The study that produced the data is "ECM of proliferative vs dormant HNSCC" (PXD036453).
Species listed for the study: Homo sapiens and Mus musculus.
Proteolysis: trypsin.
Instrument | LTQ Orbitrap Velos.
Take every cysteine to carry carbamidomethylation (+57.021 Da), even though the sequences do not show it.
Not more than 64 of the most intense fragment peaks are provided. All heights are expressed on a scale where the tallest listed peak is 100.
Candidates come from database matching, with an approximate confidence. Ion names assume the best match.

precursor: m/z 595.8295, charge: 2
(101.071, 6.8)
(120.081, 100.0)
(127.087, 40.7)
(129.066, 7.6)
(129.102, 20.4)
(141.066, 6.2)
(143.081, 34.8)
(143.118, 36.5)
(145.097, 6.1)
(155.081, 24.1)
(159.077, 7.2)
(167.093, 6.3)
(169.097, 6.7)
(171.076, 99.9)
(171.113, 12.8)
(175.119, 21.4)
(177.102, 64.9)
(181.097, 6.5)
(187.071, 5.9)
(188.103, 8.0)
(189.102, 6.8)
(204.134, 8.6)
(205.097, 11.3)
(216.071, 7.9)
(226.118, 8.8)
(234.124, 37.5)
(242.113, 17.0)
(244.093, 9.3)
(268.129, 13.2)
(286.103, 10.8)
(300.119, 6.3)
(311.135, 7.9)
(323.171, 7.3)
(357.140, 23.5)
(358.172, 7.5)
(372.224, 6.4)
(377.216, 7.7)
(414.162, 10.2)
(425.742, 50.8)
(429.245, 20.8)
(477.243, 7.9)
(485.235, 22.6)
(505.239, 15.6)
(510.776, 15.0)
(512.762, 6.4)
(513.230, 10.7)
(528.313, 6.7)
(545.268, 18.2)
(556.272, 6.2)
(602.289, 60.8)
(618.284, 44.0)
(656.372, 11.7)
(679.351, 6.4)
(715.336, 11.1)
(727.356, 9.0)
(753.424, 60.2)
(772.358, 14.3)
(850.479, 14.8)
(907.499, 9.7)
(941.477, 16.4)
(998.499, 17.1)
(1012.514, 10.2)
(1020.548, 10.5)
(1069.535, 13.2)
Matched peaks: y2 +GK = 204.134, y4 +PA = 372.224, y5 +G = 429.245, y6 +V = 528.313, y8 +GA = 656.372, y9 +P = 753.424, y9++ = 377.216, y10 +P = 850.479, y10++ = 425.742, y11 +G = 907.499, y12 +P[+15.9949] = 1020.548, y12++ = 510.776, b2 +GL = 171.113, y1-H2O = 129.102, b4-H2O = 323.171, a2 = 143.118, internal-PGA = 226.118, internal-P[+15.9949]GP = 268.129
Rank 1: GLP[+15.9949]GPPGAVGPAGK (0.90)
PTMs: oxidation on P3
Calculated mass: 1189.6455 Da
Precursor mass error: -0.9 ppm
Intensity explained: 26%
Bonds covered: 9 of 13
Species: Mus musculus